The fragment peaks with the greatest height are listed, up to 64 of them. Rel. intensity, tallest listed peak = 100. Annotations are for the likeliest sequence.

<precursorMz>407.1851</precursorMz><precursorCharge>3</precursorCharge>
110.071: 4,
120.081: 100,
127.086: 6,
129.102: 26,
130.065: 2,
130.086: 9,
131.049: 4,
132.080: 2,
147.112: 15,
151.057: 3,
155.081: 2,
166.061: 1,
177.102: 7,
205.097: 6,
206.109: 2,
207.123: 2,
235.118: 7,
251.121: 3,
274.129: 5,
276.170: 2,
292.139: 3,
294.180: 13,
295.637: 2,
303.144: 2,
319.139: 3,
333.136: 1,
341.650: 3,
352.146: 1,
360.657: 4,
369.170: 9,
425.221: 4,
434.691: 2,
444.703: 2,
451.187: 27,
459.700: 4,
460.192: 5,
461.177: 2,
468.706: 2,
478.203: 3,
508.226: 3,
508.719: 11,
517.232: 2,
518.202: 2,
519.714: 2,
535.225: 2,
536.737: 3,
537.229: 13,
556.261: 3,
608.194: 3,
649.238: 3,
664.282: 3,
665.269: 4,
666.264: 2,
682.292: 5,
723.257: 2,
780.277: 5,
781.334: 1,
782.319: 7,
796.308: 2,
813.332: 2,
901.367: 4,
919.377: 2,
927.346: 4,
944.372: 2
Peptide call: unassigned
Observed mass: 1218.533 Da

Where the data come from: The sample derives from Escherichia coli. Proteolytic enzyme: trypsin. Which instrument? Orbitrap Astral.